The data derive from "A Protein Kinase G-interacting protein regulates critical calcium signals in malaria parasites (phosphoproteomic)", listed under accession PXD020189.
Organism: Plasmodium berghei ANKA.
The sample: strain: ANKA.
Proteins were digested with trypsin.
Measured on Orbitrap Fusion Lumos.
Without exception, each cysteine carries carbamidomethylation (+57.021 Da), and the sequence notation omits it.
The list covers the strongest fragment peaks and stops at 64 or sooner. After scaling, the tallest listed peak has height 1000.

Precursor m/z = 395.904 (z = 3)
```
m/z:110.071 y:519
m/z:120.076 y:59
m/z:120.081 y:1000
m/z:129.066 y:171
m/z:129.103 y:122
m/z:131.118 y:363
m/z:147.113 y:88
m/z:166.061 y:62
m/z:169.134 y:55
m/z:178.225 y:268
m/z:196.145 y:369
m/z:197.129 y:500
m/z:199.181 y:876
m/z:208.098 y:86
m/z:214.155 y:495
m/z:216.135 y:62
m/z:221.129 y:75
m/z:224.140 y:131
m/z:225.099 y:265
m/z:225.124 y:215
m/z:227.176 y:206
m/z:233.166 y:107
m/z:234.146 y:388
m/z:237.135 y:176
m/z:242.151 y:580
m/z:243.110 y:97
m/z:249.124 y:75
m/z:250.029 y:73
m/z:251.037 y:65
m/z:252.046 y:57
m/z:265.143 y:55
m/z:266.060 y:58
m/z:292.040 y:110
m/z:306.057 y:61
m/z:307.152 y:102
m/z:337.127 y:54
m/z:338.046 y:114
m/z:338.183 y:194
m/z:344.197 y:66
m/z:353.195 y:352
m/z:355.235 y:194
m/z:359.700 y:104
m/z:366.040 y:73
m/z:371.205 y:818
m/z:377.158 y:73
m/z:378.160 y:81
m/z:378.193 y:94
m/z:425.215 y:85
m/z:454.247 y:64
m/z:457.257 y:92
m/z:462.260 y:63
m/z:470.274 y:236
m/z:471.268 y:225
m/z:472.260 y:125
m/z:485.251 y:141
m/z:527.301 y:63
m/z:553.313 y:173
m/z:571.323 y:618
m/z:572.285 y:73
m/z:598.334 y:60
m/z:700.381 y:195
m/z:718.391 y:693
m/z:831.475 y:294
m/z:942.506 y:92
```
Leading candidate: ILQIFTVHSK (0.99)
PTMs: none; Chemical formula: C56H92N14O14; Matched intensity: 69%; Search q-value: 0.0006; Precursor neutral mass: 1184.690 Da
Labelled peaks:
```
m/z:110.071 y:519 annotation:H immonium
m/z:120.076 y:59 annotation:unknown
m/z:120.081 y:1000 annotation:F immonium
m/z:129.066 y:171 annotation:unknown
m/z:129.103 y:122 annotation:y1-H2O
m/z:131.118 y:363 annotation:unknown
m/z:147.113 y:88 annotation:y1
m/z:166.061 y:62 annotation:unknown
m/z:169.134 y:55 annotation:unknown
m/z:178.225 y:268 annotation:unknown
m/z:196.145 y:369 annotation:unknown
m/z:197.129 y:500 annotation:unknown
m/z:199.181 y:876 annotation:a2
m/z:208.098 y:86 annotation:unknown
m/z:214.155 y:495 annotation:LQ-CO internal
m/z:216.135 y:62 annotation:y2-H2O
m/z:221.129 y:75 annotation:FT-CO internal
m/z:224.140 y:131 annotation:unknown
m/z:225.099 y:265 annotation:HS internal
m/z:225.124 y:215 annotation:unknown
m/z:227.176 y:206 annotation:b2
m/z:233.166 y:107 annotation:unknown
m/z:234.146 y:388 annotation:y2
m/z:237.135 y:176 annotation:VH internal
m/z:242.151 y:580 annotation:LQ internal
m/z:243.110 y:97 annotation:unknown
m/z:249.124 y:75 annotation:FT internal
m/z:250.029 y:73 annotation:unknown
m/z:251.037 y:65 annotation:unknown
m/z:252.046 y:57 annotation:unknown
m/z:265.143 y:55 annotation:unknown
m/z:266.060 y:58 annotation:unknown
m/z:292.040 y:110 annotation:unknown
m/z:306.057 y:61 annotation:unknown
m/z:307.152 y:102 annotation:unknown
m/z:337.127 y:54 annotation:unknown
m/z:338.046 y:114 annotation:unknown
m/z:338.183 y:194 annotation:TVH internal
m/z:344.197 y:66 annotation:unknown
m/z:353.195 y:352 annotation:y3-H2O
m/z:355.235 y:194 annotation:b3
m/z:359.700 y:104 annotation:y6^2
m/z:366.040 y:73 annotation:unknown
m/z:371.205 y:818 annotation:y3
m/z:377.158 y:73 annotation:unknown
m/z:378.160 y:81 annotation:unknown
m/z:378.193 y:94 annotation:unknown
m/z:425.215 y:85 annotation:TVHS internal
m/z:454.247 y:64 annotation:unknown
m/z:457.257 y:92 annotation:unknown
m/z:462.260 y:63 annotation:unknown
m/z:470.274 y:236 annotation:y4
m/z:471.268 y:225 annotation:y8-H2O^2
m/z:472.260 y:125 annotation:unknown
m/z:485.251 y:141 annotation:FTVH internal
m/z:527.301 y:63 annotation:unknown
m/z:553.313 y:173 annotation:y5-H2O
m/z:571.323 y:618 annotation:y5
m/z:572.285 y:73 annotation:unknown
m/z:598.334 y:60 annotation:unknown
m/z:700.381 y:195 annotation:y6-H2O
m/z:718.391 y:693 annotation:y6
m/z:831.475 y:294 annotation:y7
m/z:942.506 y:92 annotation:y8-NH3
```